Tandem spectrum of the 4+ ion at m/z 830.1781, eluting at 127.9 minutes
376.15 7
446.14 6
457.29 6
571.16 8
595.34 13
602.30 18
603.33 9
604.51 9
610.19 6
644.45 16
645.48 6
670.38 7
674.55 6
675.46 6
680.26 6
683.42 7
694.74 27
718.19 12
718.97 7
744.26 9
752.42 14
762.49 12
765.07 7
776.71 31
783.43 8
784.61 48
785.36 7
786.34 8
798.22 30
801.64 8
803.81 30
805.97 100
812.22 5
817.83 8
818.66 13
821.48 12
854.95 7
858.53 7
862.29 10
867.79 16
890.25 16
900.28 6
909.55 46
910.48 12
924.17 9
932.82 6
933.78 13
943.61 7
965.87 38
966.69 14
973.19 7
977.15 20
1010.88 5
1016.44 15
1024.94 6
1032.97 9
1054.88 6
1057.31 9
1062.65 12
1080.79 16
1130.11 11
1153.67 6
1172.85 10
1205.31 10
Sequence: (tmt)-NLFASFPTEESSINYTFK(tmt)T(ph)PEK(tmt) (0.98)
Modified residues: a TMT 6/10/11-plex tag on the N-terminus, a TMT 6/10/11-plex tag on K18, phosphorylation on T19 and a TMT 6/10/11-plex tag on K22; Molecular formula: C141[13C]12H233N29[15N]3O47P; Calculated mass: 3316.6877 Da; Precursor error: -1.3 ppm; Matched intensity: 53%; Bonds covered: 12 of 21; Observed mass: 3316.683 Da
Ions assigned:
  376.15 y1
  457.29 b2
  602.30 y3
  603.33 y3 M+1
  644.45 y6²⁺
  718.19 b11-H2O²⁺
  762.49 b5
  776.71 y8²⁺
  783.43 y4
  784.61 y9-H3PO4²⁺
  805.97 prec-H3PO4⁴⁺
  890.25 y10²⁺
  909.55 b6
  910.48 b6 M+1
  933.78 y11²⁺
  965.87 b15²⁺
  977.15 y12²⁺
  1016.44 b16²⁺
  1057.31 y14-H3PO4²⁺
  1080.79 b17-H2O²⁺
  1205.31 y16²⁺

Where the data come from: Taxon: Homo sapiens. Experimental condition: fraction: 17. Enzyme: trypsin. The instrument in this experiment was Orbitrap Fusion Lumos; ions were fragmented by CID. Low-resolution MS/MS; allow 0.5 m/z on fragment masses.